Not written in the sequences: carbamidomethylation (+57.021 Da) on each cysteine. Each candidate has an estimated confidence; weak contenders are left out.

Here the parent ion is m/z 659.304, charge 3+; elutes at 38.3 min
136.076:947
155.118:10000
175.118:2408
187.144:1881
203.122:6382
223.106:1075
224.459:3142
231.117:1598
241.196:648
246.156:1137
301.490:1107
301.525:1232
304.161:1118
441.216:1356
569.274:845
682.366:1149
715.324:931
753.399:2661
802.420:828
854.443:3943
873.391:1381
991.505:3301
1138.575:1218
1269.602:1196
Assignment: VMSTQCMFHTALQHER
Certainty: confident
Modified residues: only the fixed ones
Formula: C82H130N26O25S3
Calculated monoisotopic mass: 1974.8863 Da
Matched intensity: 57%
Cleavages seen: 12 of 15
Protein match: FAD-binding oxidoreductase (OGH68_24785, A0ABY6IBH9)
Species: Streptomyces peucetius
Neutral mass: 1974.890 Da
Order taken from the database: V1-M2, S3-Q5
Peaks accounted for:
m/z 203.122: a2+
m/z 854.443: y7+
m/z 991.505: y8+
m/z 753.399: y6+
m/z 175.118: y1+
m/z 231.117: b2+
m/z 873.391: y14++
m/z 441.216: y3+
m/z 1138.575: y9+
m/z 1269.602: y10+
m/z 682.366: y5+
m/z 304.161: y2+
m/z 715.324: y11++
m/z 569.274: y4+

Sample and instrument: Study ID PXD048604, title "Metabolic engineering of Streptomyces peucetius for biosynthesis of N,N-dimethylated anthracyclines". The sample was taken from Streptomyces peucetius subsp. caesius. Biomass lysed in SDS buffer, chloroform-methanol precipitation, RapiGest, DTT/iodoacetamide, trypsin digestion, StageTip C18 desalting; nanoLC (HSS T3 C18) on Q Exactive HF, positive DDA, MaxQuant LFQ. Protease: trypsin. Fragmentation: HCD; instrument: Q Exactive HF.